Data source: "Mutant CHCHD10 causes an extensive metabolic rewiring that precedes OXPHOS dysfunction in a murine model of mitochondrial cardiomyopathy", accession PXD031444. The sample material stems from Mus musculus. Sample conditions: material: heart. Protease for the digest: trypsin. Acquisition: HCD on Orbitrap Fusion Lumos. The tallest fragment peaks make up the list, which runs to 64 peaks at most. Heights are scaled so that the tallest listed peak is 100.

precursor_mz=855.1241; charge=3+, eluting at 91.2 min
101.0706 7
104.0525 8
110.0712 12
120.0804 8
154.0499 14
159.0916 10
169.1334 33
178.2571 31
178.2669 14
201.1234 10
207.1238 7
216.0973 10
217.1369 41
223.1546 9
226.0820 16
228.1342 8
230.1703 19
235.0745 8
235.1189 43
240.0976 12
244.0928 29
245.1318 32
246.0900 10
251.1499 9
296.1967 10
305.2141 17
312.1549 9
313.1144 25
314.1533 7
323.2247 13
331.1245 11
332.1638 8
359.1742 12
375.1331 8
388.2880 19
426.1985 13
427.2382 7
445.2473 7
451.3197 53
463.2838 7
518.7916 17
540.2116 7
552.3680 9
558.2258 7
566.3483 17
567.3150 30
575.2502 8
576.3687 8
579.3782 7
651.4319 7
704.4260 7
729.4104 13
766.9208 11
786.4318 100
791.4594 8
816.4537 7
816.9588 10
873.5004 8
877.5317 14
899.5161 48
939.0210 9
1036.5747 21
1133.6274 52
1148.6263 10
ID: LMNESLMLVTALNPHIGYDK[TMTpro] (99%)
Theoretical neutral mass: 2562.3511 Da
Explained intensity: 69%
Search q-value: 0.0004
Measured neutral mass: 2562.350 Da
Residues whose order the peaks leave open: L1-M2, E4-S5, L6-L8, T10-N13
Peak annotations: 786.4318 = y(4); 451.3197 = y(1); 1133.6274 = y(7); 899.5161 = y(5); 235.1189 = internal PH; 217.1369 = a(2); 245.1318 = b(2); 567.3150 = y(7)^2+; 244.0928 = internal NE; 313.1144 = internal NES-H2O; 1036.5747 = y(6); 305.2141 = whole tag; 566.3483 = y(2); 518.7916 = y(6)^2+; 226.0820 = internal NE-H2O; 729.4104 = y(3); 359.1742 = b(3); 110.0712 = imm. H; 331.1245 = internal NES; 766.9208 = y(11)^2+; 201.1234 = internal SL; 816.9588 = y(12)^2+ iso1; 216.0973 = internal NE-CO; 246.0900 = internal MN; 223.1546 = internal HI-CO; 251.1499 = internal HI; 375.1331 = internal MNE; 332.1638 = internal SLM; 228.1342 = internal LN; 104.0525 = imm. M; 575.2502 = b(5); 445.2473 = internal SLML; 558.2258 = b(5)-NH3; 207.1238 = internal PH-CO; 314.1533 = internal SLM-H2O; 816.4537 = y(12)^2+